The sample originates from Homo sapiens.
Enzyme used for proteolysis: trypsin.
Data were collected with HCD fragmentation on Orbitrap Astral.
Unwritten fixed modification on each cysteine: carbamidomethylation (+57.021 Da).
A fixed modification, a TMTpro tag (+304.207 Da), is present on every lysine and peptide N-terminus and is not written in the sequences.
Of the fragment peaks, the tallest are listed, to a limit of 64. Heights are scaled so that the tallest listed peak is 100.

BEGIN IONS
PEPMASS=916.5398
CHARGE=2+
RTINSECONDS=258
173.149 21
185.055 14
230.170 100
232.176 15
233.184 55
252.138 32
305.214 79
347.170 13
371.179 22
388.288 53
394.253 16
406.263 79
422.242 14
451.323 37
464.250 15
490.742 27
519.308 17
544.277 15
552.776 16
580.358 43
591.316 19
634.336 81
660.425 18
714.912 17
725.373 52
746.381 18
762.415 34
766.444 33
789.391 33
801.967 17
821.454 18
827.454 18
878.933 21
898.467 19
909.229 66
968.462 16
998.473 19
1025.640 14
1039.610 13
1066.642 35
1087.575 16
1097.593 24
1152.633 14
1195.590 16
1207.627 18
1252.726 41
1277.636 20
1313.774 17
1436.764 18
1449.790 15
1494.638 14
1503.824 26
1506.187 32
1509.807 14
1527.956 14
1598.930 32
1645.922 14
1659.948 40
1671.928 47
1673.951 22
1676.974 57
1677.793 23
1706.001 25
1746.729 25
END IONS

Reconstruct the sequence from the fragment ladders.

The neutral mass of the precursor (m/z 916.5398, 2+) is 1831.065 Da.

y series (read from the C-terminus; start 19.018, water plus a proton):
y1 451.323: +432.305 = K(+304.21)
y2 580.358: +129.035 = E
y3 766.444: +186.086 = W
y5 1313.774: +547.330 = a gap consistent with D + K(+304.21)
From the last y ion to the whole peptide (MH+): 518.30 = a gap consistent with D + V, after taking off the terminal +304.21

b ions: N-terminus first, starting mass one proton (1.007):
b2 519.308: +518.301 = a gap consistent with D + V, after taking off the terminal +304.21
b3 634.336: +115.028 = D
b4 1066.642: +432.306 = K(+304.21)
b5 1252.726: +186.084 = W
From: last b ion; to: whole peptide (MH+ - H2O); difference: 561.34 = a gap consistent with E + K(+304.21)

Sequence with mass gaps: <gap 518.301>DKWEK.

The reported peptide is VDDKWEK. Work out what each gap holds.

The gap of 518.301 is [+304.2071]-VD, calculated 518.303.
Calculated mass 1831.066 Da; observed 1831.065 Da.

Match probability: 99%
Annotation:
- y1+, 451.323
- y2+, 580.358
- y3+, 766.444
- y5+, 1313.774
- y6++, 714.912
- b2+, 519.308
- b3+, 634.336
- b4+, 1066.642
- b5+, 1252.726
- cleaved tag, 305.214